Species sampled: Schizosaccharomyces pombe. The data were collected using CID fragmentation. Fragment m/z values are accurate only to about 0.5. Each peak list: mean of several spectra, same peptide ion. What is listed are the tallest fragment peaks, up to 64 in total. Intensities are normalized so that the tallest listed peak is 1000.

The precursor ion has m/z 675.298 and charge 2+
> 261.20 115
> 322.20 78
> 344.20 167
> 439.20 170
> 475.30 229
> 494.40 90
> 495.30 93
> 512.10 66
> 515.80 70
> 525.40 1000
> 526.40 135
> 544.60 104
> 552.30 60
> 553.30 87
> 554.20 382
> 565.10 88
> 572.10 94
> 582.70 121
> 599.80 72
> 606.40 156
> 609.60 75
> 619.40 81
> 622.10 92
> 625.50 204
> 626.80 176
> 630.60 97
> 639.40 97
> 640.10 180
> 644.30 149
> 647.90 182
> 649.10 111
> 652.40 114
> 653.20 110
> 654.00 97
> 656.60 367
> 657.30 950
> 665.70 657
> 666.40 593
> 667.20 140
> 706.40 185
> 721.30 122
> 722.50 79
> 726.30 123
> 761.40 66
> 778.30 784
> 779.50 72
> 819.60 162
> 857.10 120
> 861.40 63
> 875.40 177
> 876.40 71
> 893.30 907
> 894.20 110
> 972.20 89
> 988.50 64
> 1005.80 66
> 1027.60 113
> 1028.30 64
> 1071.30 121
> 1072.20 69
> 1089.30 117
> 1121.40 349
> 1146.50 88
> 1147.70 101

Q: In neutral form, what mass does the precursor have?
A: 1348.581 Da, calculated as (m/z − 1.00728) × 2.

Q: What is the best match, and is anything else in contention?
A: EVDLDGDMDVNK (high)

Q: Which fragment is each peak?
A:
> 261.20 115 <y2>
> 322.20 78 <?>
> 344.20 167 <b3>
> 439.20 170 <b4-H2O>
> 475.30 229 <y4>
> 494.40 90 <?>
> 495.30 93 <?>
> 512.10 66 <?>
> 515.80 70 <?>
> 525.40 1000 <?>
> 526.40 135 <?>
> 544.60 104 <?>
> 552.30 60 <y10-H2O 2+>
> 553.30 87 <?>
> 554.20 382 <b5-H2O>
> 565.10 88 <?>
> 572.10 94 <?>
> 582.70 121 <?>
> 599.80 72 <?>
> 606.40 156 <y5>
> 609.60 75 <?>
> 619.40 81 <?>
> 622.10 92 <?>
> 625.50 204 <?>
> 626.80 176 <?>
> 630.60 97 <?>
> 639.40 97 <?>
> 640.10 180 <?>
> 644.30 149 <?>
> 647.90 182 <?>
> 649.10 111 <?>
> 652.40 114 <?>
> 653.20 110 <?>
> 654.00 97 <?>
> 656.60 367 <?>
> 657.30 950 <?>
> 665.70 657 <?>
> 666.40 593 <parent-H2O 2+>
> 667.20 140 <?>
> 706.40 185 <?>
> 721.30 122 <y6>
> 722.50 79 <?>
> 726.30 123 <b7-H2O>
> 761.40 66 <y7-NH3>
> 778.30 784 <y7>
> 779.50 72 <?>
> 819.60 162 <?>
> 857.10 120 <?>
> 861.40 63 <?>
> 875.40 177 <b8>
> 876.40 71 <?>
> 893.30 907 <y8>
> 894.20 110 <y8 isotope>
> 972.20 89 <?>
> 988.50 64 <y9-H2O>
> 1005.80 66 <?>
> 1027.60 113 <?>
> 1028.30 64 <?>
> 1071.30 121 <?>
> 1072.20 69 <?>
> 1089.30 117 <?>
> 1121.40 349 <y10>
> 1146.50 88 <?>
> 1147.70 101 <?>

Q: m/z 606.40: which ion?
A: m/z: 606.40 | Ion: y5 | Description: the last 5 residues (MDVNK), charge 1+

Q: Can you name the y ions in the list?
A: y2, y4, y5, y6, y7, y8 and y10.

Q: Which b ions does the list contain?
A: b3 and b8.

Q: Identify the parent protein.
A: Probable proline dehydrogenase, mitochondrial (SPCC70.03c, O74524), residues 136 to 147.